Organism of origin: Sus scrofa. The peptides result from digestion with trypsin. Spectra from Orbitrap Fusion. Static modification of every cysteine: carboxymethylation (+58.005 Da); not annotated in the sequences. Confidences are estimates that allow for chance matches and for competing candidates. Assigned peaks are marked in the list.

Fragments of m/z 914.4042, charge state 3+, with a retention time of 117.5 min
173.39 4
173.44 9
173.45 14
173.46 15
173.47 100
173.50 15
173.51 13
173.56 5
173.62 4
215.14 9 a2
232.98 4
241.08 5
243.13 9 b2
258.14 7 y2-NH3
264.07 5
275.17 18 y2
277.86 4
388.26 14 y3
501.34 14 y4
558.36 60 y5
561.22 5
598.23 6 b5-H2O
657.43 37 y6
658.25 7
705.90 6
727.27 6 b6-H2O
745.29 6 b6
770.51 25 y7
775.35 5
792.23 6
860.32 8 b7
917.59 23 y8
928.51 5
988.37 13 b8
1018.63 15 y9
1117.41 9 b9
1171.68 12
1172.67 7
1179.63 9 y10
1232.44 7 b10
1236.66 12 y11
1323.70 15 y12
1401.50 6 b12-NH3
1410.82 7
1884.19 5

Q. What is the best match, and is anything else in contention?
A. LEEEDEDQEDGESGCTFLVGLIQK
ID confidence: 0.99
Other candidates: none found

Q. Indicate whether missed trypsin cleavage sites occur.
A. None were missed.